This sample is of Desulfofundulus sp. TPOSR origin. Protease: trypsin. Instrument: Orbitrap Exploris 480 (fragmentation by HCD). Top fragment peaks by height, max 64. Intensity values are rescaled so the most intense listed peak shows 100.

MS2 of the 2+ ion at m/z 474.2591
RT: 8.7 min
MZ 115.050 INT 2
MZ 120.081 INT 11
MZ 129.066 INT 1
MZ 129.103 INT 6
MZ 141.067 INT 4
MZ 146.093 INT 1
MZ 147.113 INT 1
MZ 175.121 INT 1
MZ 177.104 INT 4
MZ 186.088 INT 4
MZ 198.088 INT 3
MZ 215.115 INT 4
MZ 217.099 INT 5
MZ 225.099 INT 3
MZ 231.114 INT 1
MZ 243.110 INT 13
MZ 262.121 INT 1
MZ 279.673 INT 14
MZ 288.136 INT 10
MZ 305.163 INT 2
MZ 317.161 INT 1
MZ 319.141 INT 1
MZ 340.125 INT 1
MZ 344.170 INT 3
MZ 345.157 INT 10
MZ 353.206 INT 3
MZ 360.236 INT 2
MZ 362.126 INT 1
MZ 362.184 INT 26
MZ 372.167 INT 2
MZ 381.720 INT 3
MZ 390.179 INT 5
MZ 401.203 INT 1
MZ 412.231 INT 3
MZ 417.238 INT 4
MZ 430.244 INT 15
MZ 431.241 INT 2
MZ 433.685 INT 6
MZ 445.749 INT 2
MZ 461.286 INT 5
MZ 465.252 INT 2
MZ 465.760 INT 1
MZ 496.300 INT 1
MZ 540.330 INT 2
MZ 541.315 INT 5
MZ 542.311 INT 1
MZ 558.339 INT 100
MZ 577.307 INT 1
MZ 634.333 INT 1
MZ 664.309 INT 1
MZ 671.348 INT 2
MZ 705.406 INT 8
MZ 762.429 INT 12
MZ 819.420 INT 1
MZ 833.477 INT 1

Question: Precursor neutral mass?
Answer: 946.504 Da, the result of (m/z minus 1.00728) times 2.

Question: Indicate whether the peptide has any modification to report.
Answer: No modifications to list.

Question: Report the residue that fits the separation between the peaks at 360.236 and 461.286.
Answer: The difference is 101.050, which corresponds to threonine (T), residue mass 101.048.

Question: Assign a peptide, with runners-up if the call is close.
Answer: GGAGFPTGRK (high, 99%)

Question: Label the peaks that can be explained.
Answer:
147.113 → y1
360.236 → y3
461.286 → y4
558.339 → y5
279.673 → y5++
705.406 → y6
353.206 → y6++
762.429 → y7
381.720 → y7++
417.238 → y8++
445.749 → y9++
115.050 → b2
186.088 → b3
243.110 → b4
390.179 → b5
401.203 → b9++
129.103 → y1-H2O
540.330 → y5-H2O
541.315 → y5-NH3
225.099 → b4-H2O
372.167 → b5-H2O
215.115 → a4
362.184 → a5
465.252 → prec-H2O++
129.066 → int. GA
412.231 → int. PTGR
120.081 → F immonium

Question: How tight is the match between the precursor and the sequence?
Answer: Compared with the calculated m/z (474.2565), the error amounts to +5.5 ppm.

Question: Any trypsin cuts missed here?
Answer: 1 altogether: after R9.

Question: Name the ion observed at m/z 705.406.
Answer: Peak m/z 705.406 -> y6: the last 6 residues (FPTGRK), charge 1+.